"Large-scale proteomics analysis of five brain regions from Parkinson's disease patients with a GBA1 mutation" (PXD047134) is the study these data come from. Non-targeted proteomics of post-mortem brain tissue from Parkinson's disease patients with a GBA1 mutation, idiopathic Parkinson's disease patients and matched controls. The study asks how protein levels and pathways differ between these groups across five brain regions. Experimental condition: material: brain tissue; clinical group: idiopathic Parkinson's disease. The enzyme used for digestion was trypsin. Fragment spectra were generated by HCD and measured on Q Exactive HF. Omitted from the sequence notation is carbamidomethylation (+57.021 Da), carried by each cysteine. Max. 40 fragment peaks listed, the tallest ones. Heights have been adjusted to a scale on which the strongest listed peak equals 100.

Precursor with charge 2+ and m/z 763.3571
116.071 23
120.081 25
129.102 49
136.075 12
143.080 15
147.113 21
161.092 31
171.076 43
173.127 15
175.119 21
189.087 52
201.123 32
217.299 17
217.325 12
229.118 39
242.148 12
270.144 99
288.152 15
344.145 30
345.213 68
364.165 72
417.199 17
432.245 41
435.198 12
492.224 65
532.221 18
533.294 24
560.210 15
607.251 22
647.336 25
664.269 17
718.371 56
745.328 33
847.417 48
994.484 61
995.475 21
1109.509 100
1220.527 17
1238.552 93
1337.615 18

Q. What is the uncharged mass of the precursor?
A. Using (m/z − 1.00728) × 2, the mass is 1524.700 Da.

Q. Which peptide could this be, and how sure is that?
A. STVEDFEANTSPTK
Conf.: 99%

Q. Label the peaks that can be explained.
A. 1109.51 = y10 | 270.14 = b3-H2O | 1238.55 = y11 | 345.21 = y3 | 994.48 = y9 | 718.37 = y7 | 189.09 = b2 | 129.10 = y1-H2O | 847.42 = y8 | 171.08 = b2-H2O | 432.25 = y4 | 229.12 = int VE | 201.12 = int TV | 161.09 = a2 | 344.15 = int VED | 647.34 = y6 | 120.08 = imm(F) | 533.29 = y5 | 147.11 = y1 | 532.22 = b5 | 1337.62 = y12 | 417.20 = b4 | 288.15 = b3 | 173.13 = int TV-CO